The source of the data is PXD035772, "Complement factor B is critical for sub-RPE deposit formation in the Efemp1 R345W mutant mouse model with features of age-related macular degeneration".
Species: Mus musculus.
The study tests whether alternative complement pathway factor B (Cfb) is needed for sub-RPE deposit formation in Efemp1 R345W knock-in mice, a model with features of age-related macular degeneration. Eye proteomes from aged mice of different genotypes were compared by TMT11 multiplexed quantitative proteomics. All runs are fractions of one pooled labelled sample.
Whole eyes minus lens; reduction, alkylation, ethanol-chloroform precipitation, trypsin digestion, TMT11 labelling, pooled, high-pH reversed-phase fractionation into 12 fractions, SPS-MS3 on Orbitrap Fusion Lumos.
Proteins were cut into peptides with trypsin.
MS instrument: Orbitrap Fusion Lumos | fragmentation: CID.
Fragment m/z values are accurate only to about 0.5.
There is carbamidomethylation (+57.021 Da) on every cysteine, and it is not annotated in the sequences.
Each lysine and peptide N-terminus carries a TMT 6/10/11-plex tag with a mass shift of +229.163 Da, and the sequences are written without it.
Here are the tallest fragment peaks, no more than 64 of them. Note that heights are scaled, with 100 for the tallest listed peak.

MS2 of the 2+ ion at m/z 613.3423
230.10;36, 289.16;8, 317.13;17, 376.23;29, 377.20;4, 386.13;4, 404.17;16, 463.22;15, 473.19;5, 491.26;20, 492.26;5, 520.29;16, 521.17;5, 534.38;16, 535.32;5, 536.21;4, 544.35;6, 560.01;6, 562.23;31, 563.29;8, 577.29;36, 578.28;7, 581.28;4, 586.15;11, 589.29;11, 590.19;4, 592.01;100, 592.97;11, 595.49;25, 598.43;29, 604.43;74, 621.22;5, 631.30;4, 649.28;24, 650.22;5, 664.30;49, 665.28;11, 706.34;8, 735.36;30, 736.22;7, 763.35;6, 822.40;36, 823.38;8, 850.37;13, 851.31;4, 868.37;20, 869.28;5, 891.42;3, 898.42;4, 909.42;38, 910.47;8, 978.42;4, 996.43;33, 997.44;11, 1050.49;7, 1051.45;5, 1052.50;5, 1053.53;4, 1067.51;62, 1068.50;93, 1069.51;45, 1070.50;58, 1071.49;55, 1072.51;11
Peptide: SSSASGGSK, secure, 99%
PTMs: only the fixed ones
Elemental formula: C44[13C]8H90N12[15N]2O19
Precursor error: -1.2 ppm
Bond coverage: 8 of 8
Protein match: ATP-dependent RNA helicase SUPV3L1, mitochondrial (Supv3l1, Q80YD1)
Neutral mass: 1224.670 Da
Order not shown by the fragments: none
Assignments: b1+ = 317.13, y1+ or a2+ = 376.23, b2-H2O+ = 386.13, b2+ = 404.17, y2+ or a3+ = 463.22, b3-H2O+ = 473.19, b3+ = 491.26, b3+ M+1 = 492.26, y3+ = 520.29, y3+ M+1 = 521.17, b4-H2O+ = 544.35, b4+ = 562.23, b4+ M+1 = 563.29, y4+ = 577.29, y4+ M+1 = 578.28, precursor-H2O++ = 604.43, b5-H2O+ = 631.30, b5+ = 649.28, b5+ M+1 = 650.22, y5+ = 664.30, y5+ M+1 = 665.28, b6+ = 706.34, y6+ = 735.36, y6+ M+1 = 736.22, b7+ = 763.35, y7+ = 822.40, y7+ M+1 = 823.38, b8+ = 850.37, b8+ M+1 = 851.31, y8-H2O+ = 891.42, y8+ = 909.42, y8+ M+1 = 910.47